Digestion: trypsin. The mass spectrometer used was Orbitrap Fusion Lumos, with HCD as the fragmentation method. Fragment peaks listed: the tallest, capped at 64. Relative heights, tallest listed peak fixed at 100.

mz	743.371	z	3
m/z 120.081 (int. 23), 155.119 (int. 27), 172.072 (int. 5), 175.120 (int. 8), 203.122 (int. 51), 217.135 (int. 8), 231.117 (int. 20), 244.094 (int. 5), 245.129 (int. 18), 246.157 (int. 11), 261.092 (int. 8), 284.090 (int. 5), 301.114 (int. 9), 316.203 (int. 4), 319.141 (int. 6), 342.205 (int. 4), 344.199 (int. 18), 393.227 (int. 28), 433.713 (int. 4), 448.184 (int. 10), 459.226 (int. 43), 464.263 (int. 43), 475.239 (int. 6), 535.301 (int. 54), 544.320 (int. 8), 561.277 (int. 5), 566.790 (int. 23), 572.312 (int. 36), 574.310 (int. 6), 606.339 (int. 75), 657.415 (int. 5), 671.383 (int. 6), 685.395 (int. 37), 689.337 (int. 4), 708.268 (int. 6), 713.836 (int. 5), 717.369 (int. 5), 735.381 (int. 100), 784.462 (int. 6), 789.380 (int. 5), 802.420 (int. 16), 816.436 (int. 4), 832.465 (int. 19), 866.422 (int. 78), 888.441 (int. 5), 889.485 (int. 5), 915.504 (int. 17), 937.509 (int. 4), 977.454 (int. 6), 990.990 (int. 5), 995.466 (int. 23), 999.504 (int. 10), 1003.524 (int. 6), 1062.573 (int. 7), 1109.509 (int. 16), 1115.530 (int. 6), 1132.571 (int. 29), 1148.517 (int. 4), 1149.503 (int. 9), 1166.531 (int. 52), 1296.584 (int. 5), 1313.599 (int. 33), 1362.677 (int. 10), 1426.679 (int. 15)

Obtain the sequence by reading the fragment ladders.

The precursor has m/z 743.371 and charge 3+, which gives a neutral mass of 2227.091 Da.

The y ladder begins at 19.018 (water plus a proton) and is read from the C-terminus:
y1 175.120: +156.102 = R
y2 246.157: +71.037 = A
y3 393.227: +147.070 = F
y4 464.263: +71.036 = A
y5 535.301: +71.038 = A
y6 606.339: +71.038 = A
y7 735.381: +129.042 = E
y8 866.422: +131.041 = M
y9 995.466: +129.044 = E
y10 1109.509: +114.043 = N
y11 1166.531: +57.022 = G
y12 1313.599: +147.068 = F
y13 1426.679: +113.080 = L/I
Spacing between the final y ion and MH+: 801.42 = a gap (residues unknown)

Reading from the N-terminal end, the b series starts at a proton (1.007):
b2 231.117: +230.110 = possibly E + T, or M + V
b4 475.239: +244.122 = possibly F + P, or L/I + M
b5 574.310: +99.071 = V
b6 689.337: +115.027 = D
b7 802.420: +113.083 = L/I
b8 915.504: +113.084 = L/I
b9 1062.573: +147.069 = F
b 1362.677: +300.104 = possibly H + Y, or N + W

Putting the steps together: [230.110 Da][244.122 Da]VDLLFGNEMEAAAFAR. This is not a full sequence. L is written for L/I.

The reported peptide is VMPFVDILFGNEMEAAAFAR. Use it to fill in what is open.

VM accounts for the 230.110 gap (calc. 230.109).
PF accounts for the 244.122 gap (calc. 244.121).
Total: 2227.081 Da calculated, 2227.091 Da from the precursor.

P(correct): 0.99
Explained peaks:
imm F 120.08
internal GN 172.07
y(1) 175.12
a(2) 203.12
internal PF-CO 217.14
b(2) 231.12
internal NE 244.09
internal PF 245.13
y(2) 246.16
internal EM 261.09
internal GNE 301.11
internal FGN 319.14
internal DIL 342.21
internal PFV 344.20
y(3) 393.23
y(8)(2+) 433.71
internal FGNE 448.18
internal PFVD 459.23
y(4) 464.26
b(4) 475.24
y(5) 535.30
internal PFVDI 572.31
b(5) 574.31
y(6) 606.34
internal PFVDIL 685.40
b(6) 689.34
y(7)-H2O 717.37
y(7) 735.38
b(7) 802.42
y(8) 866.42
b(8) 915.50
y(9)-H2O 977.45
y(18)-NH3(2+) 990.99
y(9) 995.47
y(18)(2+) 999.50
b(9) 1062.57
y(10) 1109.51
y(11)-H2O 1148.52
y(11)-NH3 1149.50
y(11) 1166.53
y(12)-NH3 1296.58
y(12) 1313.60
b(12) 1362.68
y(13) 1426.68